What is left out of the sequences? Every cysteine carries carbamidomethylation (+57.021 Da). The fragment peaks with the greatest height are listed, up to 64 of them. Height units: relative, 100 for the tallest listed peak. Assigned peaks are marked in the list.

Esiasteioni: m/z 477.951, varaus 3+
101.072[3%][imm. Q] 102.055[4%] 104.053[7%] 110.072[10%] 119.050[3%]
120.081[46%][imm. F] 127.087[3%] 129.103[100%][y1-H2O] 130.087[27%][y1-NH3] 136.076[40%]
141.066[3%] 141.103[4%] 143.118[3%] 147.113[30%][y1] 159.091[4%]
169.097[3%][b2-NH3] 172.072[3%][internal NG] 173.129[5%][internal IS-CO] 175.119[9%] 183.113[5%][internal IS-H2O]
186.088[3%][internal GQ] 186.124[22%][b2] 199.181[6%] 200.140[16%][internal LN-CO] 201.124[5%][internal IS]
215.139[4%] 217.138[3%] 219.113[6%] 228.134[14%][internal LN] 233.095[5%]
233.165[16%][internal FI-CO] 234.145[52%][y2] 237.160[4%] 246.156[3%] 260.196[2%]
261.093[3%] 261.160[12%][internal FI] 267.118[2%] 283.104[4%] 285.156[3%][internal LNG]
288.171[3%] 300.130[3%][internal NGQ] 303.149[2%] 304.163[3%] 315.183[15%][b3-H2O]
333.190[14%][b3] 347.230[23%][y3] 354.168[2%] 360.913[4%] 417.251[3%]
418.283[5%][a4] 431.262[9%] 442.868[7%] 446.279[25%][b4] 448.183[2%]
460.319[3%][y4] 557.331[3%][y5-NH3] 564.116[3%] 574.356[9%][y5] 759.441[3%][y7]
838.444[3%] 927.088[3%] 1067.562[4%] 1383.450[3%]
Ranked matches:
#1 GKFILNGQNIISK | 99%
Modifications: none
Chemical formula: C65H110N18O18
Calculated mass: 1430.8245 Da
Explained intensity: 72%
Precursor neutral mass: 1430.831 Da

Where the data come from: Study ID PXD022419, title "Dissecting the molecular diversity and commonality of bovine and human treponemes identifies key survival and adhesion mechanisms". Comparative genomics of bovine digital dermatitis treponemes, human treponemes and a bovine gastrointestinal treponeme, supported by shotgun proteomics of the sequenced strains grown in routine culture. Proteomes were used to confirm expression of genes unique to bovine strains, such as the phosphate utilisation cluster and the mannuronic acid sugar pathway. Peptides were produced with trypsin as the protease. Tandem mass spectra were obtained on Q Exactive.